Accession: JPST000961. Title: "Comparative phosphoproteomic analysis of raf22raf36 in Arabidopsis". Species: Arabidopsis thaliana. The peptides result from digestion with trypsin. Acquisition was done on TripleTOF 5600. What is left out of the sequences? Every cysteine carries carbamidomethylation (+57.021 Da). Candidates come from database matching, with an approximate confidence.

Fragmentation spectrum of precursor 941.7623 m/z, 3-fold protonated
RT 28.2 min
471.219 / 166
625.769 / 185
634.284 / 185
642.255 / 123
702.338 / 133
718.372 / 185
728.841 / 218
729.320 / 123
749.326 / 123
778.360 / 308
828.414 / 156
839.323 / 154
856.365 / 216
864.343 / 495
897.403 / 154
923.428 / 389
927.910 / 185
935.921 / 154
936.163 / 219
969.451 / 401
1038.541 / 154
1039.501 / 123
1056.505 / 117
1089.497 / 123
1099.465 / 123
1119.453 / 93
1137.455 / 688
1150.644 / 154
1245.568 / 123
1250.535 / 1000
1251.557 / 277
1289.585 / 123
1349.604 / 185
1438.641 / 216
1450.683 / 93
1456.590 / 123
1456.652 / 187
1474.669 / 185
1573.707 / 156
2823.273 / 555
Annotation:
y4 471.22
y5 634.28
y7 864.34
y9 1137.46
y10 1250.54
y10^2 625.77
y11 1349.60
y16^2 927.91
b7 642.26
b9 856.37
b10 969.45
b11 1056.51
b15 1474.67
b16 1573.71
b23^2 1245.57
y9-H2O 1119.45
y23-NH3^2 1289.59
b15-H2O 1456.65
prec 2823.27
Proposed sequence: GGNPDSNTLISDTTTVICLDDYHSLD
Chance of being right: 90%
Molecular formula: C117H183N31O48S | Precursor mass error: +3.5 ppm | Matched intensity: 59% | Backbone bonds with an ion: 11 of 25 | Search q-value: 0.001 | Protein match: Phosphoribulokinase, chloroplastic (At1g32060, P25697) | Organism: Arabidopsis thaliana | Precursor neutral mass: 2822.265 Da | Peptide ends: one end was not made by the enzyme | Order not fixed by the main ion series: G1-N7, T8-L9, D12-T15, C18-L19, S24-D26